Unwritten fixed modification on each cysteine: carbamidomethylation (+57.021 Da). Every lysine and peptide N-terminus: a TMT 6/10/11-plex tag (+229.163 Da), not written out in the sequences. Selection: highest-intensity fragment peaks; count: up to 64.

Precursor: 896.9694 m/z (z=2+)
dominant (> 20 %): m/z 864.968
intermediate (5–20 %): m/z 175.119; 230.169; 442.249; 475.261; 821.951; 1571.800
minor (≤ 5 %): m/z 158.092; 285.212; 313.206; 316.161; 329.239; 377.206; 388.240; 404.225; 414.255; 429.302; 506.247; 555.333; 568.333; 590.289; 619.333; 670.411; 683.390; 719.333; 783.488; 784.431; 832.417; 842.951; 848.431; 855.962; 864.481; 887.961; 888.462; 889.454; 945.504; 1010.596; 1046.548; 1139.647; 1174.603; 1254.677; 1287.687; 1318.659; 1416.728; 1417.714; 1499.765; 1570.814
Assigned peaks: y1 175.119, y4 404.225, y5 475.261, y6 590.289, y7 719.333, y8 832.417, y9 945.504, y10 1046.548, y11 1174.603, y12 1287.687, y13 1416.728, b1 377.206, b2 506.247, b3 619.333, b5 848.431, b9 1318.659, y1-NH3 158.092, y3-NH3 316.161, b2-CH4SO 442.249, b3-CH4SO 555.333, b4-CH4SO 683.390, b8-CH4SO 1139.647, b9-CH4SO 1254.677, precursor-CH4SO²⁺ 864.968, precursor-H2O²⁺ 887.961, precursor-NH3²⁺ 888.462, intact tag 230.169
Proposed peptides:
* M[Oxidation]EIQTLLEDAASAR, 99%
Calculated monoisotopic mass: 1791.9240 Da | Share of listed intensity explained: 79% | Bonds covered: 11 of 13 | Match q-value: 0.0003 | Observed mass: 1791.924 Da | Order taken from the database: A11-A13

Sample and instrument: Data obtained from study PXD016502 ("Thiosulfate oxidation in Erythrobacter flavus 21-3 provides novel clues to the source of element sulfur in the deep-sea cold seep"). Sample source (organism): Qipengyuania flava. Proteins were proteolysed with trypsin. Fragmentation: HCD; instrument: Q Exactive Plus.